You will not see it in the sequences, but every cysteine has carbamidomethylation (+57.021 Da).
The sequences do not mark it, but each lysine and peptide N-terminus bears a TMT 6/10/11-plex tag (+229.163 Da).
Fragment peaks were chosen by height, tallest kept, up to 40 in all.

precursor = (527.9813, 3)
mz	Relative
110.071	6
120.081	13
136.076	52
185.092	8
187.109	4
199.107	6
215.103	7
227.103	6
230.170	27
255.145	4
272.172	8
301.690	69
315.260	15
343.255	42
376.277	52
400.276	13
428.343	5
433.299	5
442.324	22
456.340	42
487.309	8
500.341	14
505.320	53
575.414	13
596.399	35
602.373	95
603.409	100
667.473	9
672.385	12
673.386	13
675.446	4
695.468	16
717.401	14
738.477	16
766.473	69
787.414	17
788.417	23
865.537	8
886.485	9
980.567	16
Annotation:
ion	m/z
y1	376.28
y2	505.32
y3	602.37
y3^2	301.69
y4	717.40
b1	343.26
b2	456.34
b3	603.41
b4	766.47
b5	865.54
b6	980.57
y2-18	487.31
a1	315.26
a2	428.34
a3	575.41
a4	738.48
internal VD-28	187.11
internal PE-28	199.11
internal VD	215.10
internal PE	227.10
immonium F	120.08
immonium Y	136.08
cleaved tag	230.17
Call: ILFYVDPEK, probability 0.99
Modifications: only the fixed ones | Monoisotopic mass: 1580.9220 Da | Matched intensity: 77% | Observed mass: 1580.922 Da

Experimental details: Species sampled: Felis catus. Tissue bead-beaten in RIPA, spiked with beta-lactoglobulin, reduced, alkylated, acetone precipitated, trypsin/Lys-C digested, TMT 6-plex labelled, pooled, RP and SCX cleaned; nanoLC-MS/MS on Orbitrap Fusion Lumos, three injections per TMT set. Enzyme used for proteolysis: trypsin. Mass spectrometer: Orbitrap Fusion Lumos.